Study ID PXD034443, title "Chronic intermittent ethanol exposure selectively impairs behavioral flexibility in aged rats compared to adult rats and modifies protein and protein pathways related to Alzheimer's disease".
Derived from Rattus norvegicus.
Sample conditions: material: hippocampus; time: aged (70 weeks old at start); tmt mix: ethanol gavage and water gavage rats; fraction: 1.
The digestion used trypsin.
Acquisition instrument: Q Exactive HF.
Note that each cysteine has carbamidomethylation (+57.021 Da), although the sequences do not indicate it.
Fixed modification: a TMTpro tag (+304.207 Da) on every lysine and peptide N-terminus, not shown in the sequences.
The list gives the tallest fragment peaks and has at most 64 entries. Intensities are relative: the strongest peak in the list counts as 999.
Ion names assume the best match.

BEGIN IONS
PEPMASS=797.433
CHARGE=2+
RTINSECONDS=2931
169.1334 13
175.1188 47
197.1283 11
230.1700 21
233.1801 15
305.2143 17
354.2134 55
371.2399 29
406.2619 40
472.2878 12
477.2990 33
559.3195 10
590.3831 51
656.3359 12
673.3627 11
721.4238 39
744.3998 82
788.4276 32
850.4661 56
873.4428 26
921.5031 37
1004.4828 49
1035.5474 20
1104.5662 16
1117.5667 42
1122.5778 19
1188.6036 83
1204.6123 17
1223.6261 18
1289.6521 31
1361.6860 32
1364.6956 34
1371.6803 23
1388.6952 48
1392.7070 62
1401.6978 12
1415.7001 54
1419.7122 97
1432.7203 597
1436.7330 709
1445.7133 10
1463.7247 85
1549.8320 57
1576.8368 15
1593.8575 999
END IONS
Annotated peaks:
mz,ion
1593.8575,p
1188.6036,y_11
744.3998,y_7
850.4661,b_5
354.2134,y_3-NH3
590.3831,b_3
1004.4828,y_9
175.1188,y_1
1117.5667,y_10
406.2619,b_1
721.4238,b_4
921.5031,b_6
477.2990,b_2
788.4276,p-H2O(2+)
371.2399,y_3
873.4428,y_8
1035.5474,b_7
1122.5778,b_8
1223.6261,b_9
305.2143,tag ion
1104.5662,b_8-H2O
656.3359,y_6-NH3
472.2878,y_4
673.3627,y_6
559.3195,y_5
Likeliest peptide: TALMEANSTPVR, 0.99
Molecular formula: C61[13C]7H117N17[15N]2O22S
Explained intensity: 49%
Bonds covered: 10 of 11
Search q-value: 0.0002
Protein's organism: Rattus norvegicus
Order taken from the database: P10-V11